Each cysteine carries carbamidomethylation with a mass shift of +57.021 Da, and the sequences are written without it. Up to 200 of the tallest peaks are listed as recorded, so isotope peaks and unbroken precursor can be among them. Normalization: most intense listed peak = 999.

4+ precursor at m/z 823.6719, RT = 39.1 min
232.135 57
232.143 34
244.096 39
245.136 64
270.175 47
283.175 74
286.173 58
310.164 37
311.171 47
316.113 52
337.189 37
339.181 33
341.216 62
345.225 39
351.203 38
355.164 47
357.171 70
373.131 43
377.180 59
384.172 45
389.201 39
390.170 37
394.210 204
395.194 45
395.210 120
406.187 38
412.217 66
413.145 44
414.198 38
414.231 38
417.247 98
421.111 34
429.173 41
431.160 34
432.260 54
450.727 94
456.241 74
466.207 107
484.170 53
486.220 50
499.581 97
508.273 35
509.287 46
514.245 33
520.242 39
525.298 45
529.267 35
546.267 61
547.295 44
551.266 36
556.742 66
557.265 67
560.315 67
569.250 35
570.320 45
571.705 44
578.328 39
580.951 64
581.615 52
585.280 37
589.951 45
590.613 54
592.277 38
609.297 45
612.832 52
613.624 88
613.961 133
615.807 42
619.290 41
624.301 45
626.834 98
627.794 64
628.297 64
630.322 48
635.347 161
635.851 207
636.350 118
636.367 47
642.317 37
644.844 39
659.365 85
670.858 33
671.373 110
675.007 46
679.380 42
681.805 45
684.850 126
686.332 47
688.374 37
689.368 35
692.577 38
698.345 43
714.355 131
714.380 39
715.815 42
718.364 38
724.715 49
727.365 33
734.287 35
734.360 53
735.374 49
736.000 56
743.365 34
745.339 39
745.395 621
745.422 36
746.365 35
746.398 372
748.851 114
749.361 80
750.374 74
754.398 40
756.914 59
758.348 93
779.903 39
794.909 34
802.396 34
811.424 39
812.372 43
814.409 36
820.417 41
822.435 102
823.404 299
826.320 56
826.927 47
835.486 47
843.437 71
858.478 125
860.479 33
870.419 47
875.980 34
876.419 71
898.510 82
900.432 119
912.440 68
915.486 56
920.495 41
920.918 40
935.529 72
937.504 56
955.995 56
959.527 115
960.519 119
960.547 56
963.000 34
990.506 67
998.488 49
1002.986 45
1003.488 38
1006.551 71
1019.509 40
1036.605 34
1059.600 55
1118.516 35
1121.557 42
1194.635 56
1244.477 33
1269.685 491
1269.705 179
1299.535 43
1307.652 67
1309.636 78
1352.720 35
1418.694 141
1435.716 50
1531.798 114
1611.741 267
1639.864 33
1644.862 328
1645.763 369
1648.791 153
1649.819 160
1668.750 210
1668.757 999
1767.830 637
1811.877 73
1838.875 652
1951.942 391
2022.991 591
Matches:
1. HEAGAPSLHPDAALEDGVALAPNVTIGQGASIGR, 90%
Modifications: none | Chemical formula: C141H227N43O48 | Precursor mass error: -1.8 ppm | Matched intensity: 46% | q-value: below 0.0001 | Protein match: UDP-3-O-acylglucosamine N-acyltransferase (lpxD, B8GWR3) | Protein positions: 109-142 | Species: Caulobacter vibrioides | Residues whose order the peaks leave open: H1-A5, P6-H9, P10-A12, P22-V24, G29-A30, G33-R34
Peak labels: 232.143 y2, 345.225 y3, 432.260 y4, 560.315 y6, 688.374 y7, 745.395 y8, 858.478 y9, 959.527 y10, 1269.685 y13, 635.347 y13²⁺, 670.858 y14²⁺, 963.000 y20²⁺, 466.207 b5, 900.432 b9, 450.727 b9²⁺, 592.277 b12²⁺, 395.194 b12³⁺, 627.794 b13²⁺, 748.851 b15²⁺, 499.581 b15³⁺, 1611.741 b16, 1668.757 b17, 1767.830 b18, 589.951 b18³⁺, 1838.875 b19, 613.624 b19³⁺, 1951.942 b20, 2022.991 b21, 675.007 b21³⁺, 626.834 y13-NH3²⁺, 1002.986 b21-H2O²⁺, 311.171 internal PNV, 355.164 internal PDAA, 412.217 internal PNVT, 613.961 b19³⁺ 13C, 628.297 b13²⁺ 13C, 635.851 y13²⁺ 13C, 636.350 y13²⁺ 13C2, 746.398 y8 13C, 1003.488 b21-H2O²⁺ 13C
Likely co-fragmented peptide: VLQDADAIYLEEIR (2+), giving 341.216 b3, 417.247 y3, 822.435 y6, 1006.551 y8, 1307.652 y11, 1435.716 y12

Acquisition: The sample comes from Caulobacter vibrioides NA1000. Digestion protease: trypsin. The instrument was timsTOF Pro.